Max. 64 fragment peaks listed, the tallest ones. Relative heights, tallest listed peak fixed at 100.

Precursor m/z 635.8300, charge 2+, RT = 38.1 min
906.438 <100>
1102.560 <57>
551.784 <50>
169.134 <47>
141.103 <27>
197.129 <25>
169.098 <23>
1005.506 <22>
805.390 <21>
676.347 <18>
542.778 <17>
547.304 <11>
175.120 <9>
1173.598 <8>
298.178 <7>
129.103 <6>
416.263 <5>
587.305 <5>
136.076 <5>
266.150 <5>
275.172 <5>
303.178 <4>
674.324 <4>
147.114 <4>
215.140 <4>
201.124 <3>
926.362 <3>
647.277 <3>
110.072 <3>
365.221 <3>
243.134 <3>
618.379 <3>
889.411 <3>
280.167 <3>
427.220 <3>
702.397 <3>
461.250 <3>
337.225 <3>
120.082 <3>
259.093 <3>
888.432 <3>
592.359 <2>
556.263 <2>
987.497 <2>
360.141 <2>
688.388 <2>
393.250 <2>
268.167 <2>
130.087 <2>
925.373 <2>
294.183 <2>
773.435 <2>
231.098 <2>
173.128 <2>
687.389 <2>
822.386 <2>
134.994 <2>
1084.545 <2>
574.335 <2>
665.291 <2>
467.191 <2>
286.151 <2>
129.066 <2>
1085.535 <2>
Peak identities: y1 +R = 175.120 | y2 +Q = 303.178 | y3 +L = 416.263 | y4 +M = 547.304 | y5 +E = 676.347 | y6 +E = 805.390 | y7 +T = 906.438 | y8 +V = 1005.506 | y9 +P = 1102.560 | y9++ = 551.784 | y10 +A = 1173.598 | y10++ = 587.305 | b2 +PA = 169.098 | b3 +P = 266.150 | b4 +V = 365.221 | y2-NH3 = 286.151 | y7-H2O = 888.432 | y7-NH3 = 889.411 | y8-H2O = 987.497 | y9-H2O = 1084.545 | y9-NH3 = 1085.535 | y9-H2O++ = 542.778 | a2 = 141.103 | a4 = 337.225 | PV-CO internal = 169.134 | VT-CO internal = 173.128 | PV internal = 197.129 | VT internal = 201.124 | TE internal = 231.098 | EE internal = 259.093 | APV internal = 268.167 | PVT-H2O internal = 280.167 | PVT internal = 298.178 | TEE internal = 360.141 | PVTE internal = 427.220 | PVTEE internal = 556.263
Top hit: PAPVTEEMLQR
Confidence: 99%
Not ruled out: -
Elemental formula: C54H91N15O18S | Theoretical neutral mass: 1269.6387 Da | Precursor error: +5.3 ppm | Explained intensity: 86% | Bond coverage: 10 of 10 | Protein match: Stabilizer of axonemal microtubules 5 (SAXO5, Q8NA69) | Position in protein: 421-431 | Protein's organism: Homo sapiens | Measured neutral mass: 1269.645 Da | Residues the ladder does not order: none

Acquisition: Sample: Homo sapiens. The experiment used HCD for fragmentation.